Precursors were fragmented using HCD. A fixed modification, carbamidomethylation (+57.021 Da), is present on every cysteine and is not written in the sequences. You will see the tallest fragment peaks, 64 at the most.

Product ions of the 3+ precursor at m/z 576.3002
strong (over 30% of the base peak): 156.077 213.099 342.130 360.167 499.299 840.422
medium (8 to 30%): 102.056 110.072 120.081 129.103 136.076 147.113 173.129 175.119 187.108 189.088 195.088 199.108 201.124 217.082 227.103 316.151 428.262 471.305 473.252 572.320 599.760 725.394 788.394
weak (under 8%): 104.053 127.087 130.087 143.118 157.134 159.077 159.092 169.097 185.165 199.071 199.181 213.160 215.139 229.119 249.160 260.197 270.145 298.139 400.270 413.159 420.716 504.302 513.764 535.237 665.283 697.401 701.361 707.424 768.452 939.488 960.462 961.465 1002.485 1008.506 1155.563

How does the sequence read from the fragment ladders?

The precursor, m/z 576.3002 with charge state 3+, has neutral mass 1725.879 Da.

y series, C-terminal end first, starting from the mass of water plus a proton (19.018):
y1 156.077: +137.059 = H
y2 213.099: +57.022 = G
y3 360.167: +147.068 = F
y4 473.252: +113.085 = L/I
y5 572.320: +99.068 = V
y6 701.361: +129.041 = E
y7 788.394: +87.033 = S
y9 1002.485: +214.091 = perhaps D + V (order unknown)
Step from the final y ion to the whole peptide (MH+): 724.40 = residues left unassigned

With a proton (1.007) as the starting point, the b ladder from the N-terminus reads:
b ion 428.262: +427.255 = residues left unassigned
b ion 499.299: +71.037 = A
b ion 725.394: +226.095 = perhaps E + P (order unknown)
b ion 840.422: +115.028 = D
b ion 939.488: +99.066 = V
b ion 1155.563: +216.075 = perhaps D + T, or E + S (order unknown)

From these steps alone: <427.255>A<226.095>DVSEVLFGH. Read L as L or I.

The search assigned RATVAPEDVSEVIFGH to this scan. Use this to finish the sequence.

427.255: RATV, 427.254 by calculation
226.095: PE, 226.095 by calculation
Its calculated mass is 1725.869 Da, and the precursor gives 1725.879.

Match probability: 99%
Assigned peaks: y1 = 156.077, y2 = 213.099, y3 = 360.167, y4 = 473.252, y5 = 572.320, y6 = 701.361, y7 = 788.394, y9 = 1002.485, b4 = 428.262, b5 = 499.299, b7 = 725.394, b8 = 840.422, b8^2 = 420.716, b9 = 939.488, b10^2 = 513.764, b11 = 1155.563, y2-H2O = 195.088, b10-H2O = 1008.506, a4 = 400.270, a5 = 471.305, a7 = 697.401, internal-AP = 169.097, internal-TV-CO = 173.129, internal-VI-CO = 185.165, internal-VS = 187.108, internal-SE-CO = 189.088, internal-SE-H2O = 199.071, internal-PE-CO = 199.108, internal-TV = 201.124, internal-VI = 213.160, internal-SE = 217.082, internal-PE = 227.103, internal-EV = 229.119, internal-APE = 298.139, internal-VSE = 316.151, internal-PED = 342.130, immonium E = 102.056, immonium H = 110.072, immonium F = 120.081